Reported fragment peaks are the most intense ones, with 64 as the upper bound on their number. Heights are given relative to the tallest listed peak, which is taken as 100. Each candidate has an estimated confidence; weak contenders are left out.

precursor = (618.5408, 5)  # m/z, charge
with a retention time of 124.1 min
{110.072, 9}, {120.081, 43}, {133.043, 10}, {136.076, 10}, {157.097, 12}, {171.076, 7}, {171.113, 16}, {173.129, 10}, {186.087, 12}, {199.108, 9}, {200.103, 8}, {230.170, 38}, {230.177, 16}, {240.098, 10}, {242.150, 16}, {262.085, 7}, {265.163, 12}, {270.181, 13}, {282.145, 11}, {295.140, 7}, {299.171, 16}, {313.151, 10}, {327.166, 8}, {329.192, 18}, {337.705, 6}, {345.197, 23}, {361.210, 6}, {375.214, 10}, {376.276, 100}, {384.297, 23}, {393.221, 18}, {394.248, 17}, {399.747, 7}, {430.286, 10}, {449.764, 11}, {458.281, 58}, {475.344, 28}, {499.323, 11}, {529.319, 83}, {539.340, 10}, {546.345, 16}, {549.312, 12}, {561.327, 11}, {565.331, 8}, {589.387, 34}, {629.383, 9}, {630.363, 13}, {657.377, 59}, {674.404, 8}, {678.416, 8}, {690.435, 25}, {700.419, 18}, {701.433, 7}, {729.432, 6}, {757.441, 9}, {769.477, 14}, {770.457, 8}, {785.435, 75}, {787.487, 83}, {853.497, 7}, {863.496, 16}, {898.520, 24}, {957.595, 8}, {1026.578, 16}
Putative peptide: (tmt)-DIAQQLQATC(cam)TSLGSSIQGLPTNVK(tmt)
ID confidence: near certain, 99%
Modifications: a TMT 6/10/11-plex tag on the N-terminus, carbamidomethylation on C10 and a TMT 6/10/11-plex tag on K25
Share of listed intensity explained: 67%
Order not shown by the fragments: A8-Q18, G19-L20
Peak identities:
376.28	y1
787.49	y5
529.32	b3
785.44	b5
657.38	b4
458.28	b2
230.17	tag ion
589.39	y3
475.34	y2
690.44	y4
898.52	b6
345.20	b1
394.25	y5++
171.11	internal-LG
1026.58	b7
242.15	internal-QL
299.17	internal-IQG
769.48	y5-H2O
186.09	internal-QG
313.15	internal-PTN
430.29	a2
133.04	imm(C(cam))
199.11	internal-PT
629.38	a4
757.44	a5
770.46	y5-NH3
200.10	internal-AQ
957.60	y7
295.14	internal-PTN-H2O
262.09	internal-TC(cam)

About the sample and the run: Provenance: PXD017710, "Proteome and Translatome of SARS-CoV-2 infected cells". Material from Homo sapiens was analysed. Experimental condition: run type: fraction series; material: cells; fraction: 7. Peptides were generated by digestion with trypsin. Acquired on Q Exactive HF with HCD.